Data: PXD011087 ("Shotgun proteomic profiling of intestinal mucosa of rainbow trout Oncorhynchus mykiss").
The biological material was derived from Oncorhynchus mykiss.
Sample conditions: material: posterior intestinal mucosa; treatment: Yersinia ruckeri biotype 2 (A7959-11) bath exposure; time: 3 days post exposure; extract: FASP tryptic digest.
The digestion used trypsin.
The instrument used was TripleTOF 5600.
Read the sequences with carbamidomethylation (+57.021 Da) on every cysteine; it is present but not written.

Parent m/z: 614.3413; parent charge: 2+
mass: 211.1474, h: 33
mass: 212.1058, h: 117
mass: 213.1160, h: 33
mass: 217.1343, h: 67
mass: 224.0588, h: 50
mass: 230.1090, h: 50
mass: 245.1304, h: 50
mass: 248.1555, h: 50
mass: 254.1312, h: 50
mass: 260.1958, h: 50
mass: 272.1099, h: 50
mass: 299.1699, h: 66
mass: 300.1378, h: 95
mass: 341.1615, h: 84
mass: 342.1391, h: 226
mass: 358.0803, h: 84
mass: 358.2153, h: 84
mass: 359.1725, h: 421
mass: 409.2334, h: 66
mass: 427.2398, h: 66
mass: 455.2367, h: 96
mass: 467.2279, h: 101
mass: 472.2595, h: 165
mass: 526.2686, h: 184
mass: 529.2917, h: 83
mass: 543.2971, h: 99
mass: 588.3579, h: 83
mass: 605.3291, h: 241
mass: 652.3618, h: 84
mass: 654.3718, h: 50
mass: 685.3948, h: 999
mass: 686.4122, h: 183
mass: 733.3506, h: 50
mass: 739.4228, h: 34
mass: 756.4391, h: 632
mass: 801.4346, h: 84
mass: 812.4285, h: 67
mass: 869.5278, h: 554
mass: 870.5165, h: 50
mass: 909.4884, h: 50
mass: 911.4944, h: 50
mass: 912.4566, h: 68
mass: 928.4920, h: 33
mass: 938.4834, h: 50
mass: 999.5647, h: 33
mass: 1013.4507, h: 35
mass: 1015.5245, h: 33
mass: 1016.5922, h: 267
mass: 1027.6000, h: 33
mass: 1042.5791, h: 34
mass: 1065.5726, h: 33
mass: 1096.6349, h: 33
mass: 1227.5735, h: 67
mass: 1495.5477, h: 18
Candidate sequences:
* NPFLAPVTVNR [90%]
Modifications: none
Molecular formula: C56H90N16O15
Precursor mass error: -7.4 ppm
Cleavages seen: 6 of 10
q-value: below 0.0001
Order not shown by the fragments: N1-P2, T8-R11
Fragment matches:
mass: 211.1474, h: 33, annotation: ?
mass: 212.1058, h: 117, annotation: b2
mass: 213.1160, h: 33, annotation: ?
mass: 217.1343, h: 67, annotation: PF-CO internal
mass: 224.0588, h: 50, annotation: ?
mass: 230.1090, h: 50, annotation: ?
mass: 245.1304, h: 50, annotation: PF internal
mass: 248.1555, h: 50, annotation: ?
mass: 254.1312, h: 50, annotation: ?
mass: 260.1958, h: 50, annotation: ?
mass: 272.1099, h: 50, annotation: ?
mass: 299.1699, h: 66, annotation: ?
mass: 300.1378, h: 95, annotation: ?
mass: 341.1615, h: 84, annotation: b3-H2O
mass: 342.1391, h: 226, annotation: b3-NH3
mass: 358.0803, h: 84, annotation: ?
mass: 358.2153, h: 84, annotation: PFL internal
mass: 359.1725, h: 421, annotation: b3
mass: 409.2334, h: 66, annotation: ?
mass: 427.2398, h: 66, annotation: ?
mass: 455.2367, h: 96, annotation: b4-NH3
mass: 467.2279, h: 101, annotation: ?
mass: 472.2595, h: 165, annotation: b4
mass: 526.2686, h: 184, annotation: b5-NH3
mass: 529.2917, h: 83, annotation: ?
mass: 543.2971, h: 99, annotation: b5
mass: 588.3579, h: 83, annotation: y5
mass: 605.3291, h: 241, annotation: parent-H2O++
mass: 652.3618, h: 84, annotation: ?
mass: 654.3718, h: 50, annotation: ?
mass: 685.3948, h: 999, annotation: y6
mass: 686.4122, h: 183, annotation: ?
mass: 733.3506, h: 50, annotation: ?
mass: 739.4228, h: 34, annotation: b7
mass: 756.4391, h: 632, annotation: y7
mass: 801.4346, h: 84, annotation: ?
mass: 812.4285, h: 67, annotation: ?
mass: 869.5278, h: 554, annotation: y8
mass: 870.5165, h: 50, annotation: ?
mass: 909.4884, h: 50, annotation: ?
mass: 911.4944, h: 50, annotation: ?
mass: 912.4566, h: 68, annotation: ?
mass: 928.4920, h: 33, annotation: ?
mass: 938.4834, h: 50, annotation: ?
mass: 999.5647, h: 33, annotation: y9-NH3
mass: 1013.4507, h: 35, annotation: ?
mass: 1015.5245, h: 33, annotation: ?
mass: 1016.5922, h: 267, annotation: y9
mass: 1027.6000, h: 33, annotation: ?
mass: 1042.5791, h: 34, annotation: ?
mass: 1065.5726, h: 33, annotation: ?
mass: 1096.6349, h: 33, annotation: y10-NH3
mass: 1227.5735, h: 67, annotation: ?
mass: 1495.5477, h: 18, annotation: ?